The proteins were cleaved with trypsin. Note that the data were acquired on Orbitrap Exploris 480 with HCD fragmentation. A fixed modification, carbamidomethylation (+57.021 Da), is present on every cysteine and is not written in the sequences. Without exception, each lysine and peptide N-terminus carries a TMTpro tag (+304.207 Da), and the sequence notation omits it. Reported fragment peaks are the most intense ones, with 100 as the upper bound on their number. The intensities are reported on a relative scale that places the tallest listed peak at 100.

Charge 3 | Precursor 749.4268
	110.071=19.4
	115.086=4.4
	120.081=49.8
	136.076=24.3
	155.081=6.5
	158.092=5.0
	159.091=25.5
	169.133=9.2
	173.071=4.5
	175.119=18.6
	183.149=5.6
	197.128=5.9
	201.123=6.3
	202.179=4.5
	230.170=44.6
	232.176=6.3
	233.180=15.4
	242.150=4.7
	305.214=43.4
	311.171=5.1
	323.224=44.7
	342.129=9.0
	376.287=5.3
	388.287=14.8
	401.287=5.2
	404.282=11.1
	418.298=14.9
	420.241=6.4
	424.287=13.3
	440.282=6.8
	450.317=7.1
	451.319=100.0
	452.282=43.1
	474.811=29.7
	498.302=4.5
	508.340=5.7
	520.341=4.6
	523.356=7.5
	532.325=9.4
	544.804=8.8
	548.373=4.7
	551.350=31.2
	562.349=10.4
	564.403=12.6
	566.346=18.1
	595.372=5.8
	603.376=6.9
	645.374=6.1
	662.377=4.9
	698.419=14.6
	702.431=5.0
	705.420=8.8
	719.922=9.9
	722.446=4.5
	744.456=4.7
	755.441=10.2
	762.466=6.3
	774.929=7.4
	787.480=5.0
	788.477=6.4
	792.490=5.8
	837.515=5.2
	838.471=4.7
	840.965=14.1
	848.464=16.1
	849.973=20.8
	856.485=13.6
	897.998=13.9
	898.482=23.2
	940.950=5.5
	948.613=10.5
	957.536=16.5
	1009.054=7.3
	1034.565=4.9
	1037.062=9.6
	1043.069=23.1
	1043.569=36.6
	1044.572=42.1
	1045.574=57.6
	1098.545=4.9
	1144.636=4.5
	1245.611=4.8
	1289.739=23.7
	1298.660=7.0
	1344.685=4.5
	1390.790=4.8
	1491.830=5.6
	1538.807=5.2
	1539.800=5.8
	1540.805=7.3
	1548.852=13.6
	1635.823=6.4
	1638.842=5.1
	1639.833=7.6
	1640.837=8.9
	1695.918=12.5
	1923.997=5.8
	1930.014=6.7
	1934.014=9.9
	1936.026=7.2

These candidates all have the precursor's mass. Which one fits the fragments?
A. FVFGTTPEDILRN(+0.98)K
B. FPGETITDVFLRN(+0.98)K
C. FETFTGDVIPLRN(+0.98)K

A.

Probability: 99%
Peak identities: 120.08 = imm. F | 305.21 = cleaved tag | 342.13 = int. PED | 424.29 = a1 | 451.32 = y1 | 452.28 = b1 | 474.81 = y5 2+ | 498.30 = int. DILR | 523.36 = a2 | 532.33 = y6 2+ | 551.35 = b2 | 566.35 = y2 | 645.37 = y8 2+ | 698.42 = b3 | 705.42 = y3-NH3 | 722.45 = y3 | 755.44 = b4 | 774.93 = y11 2+ | 838.47 = b5-H2O | 840.97 = b12 2+ | 848.46 = y12 2+ | 856.49 = b5 | 898.00 = y13 2+ | 898.48 = b13 2+ | 948.61 = y5 | 957.54 = b6 | 1289.74 = y8 | 1298.66 = b9 | 1390.79 = y9 | 1491.83 = y10 | 1548.85 = y11 | 1695.92 = y12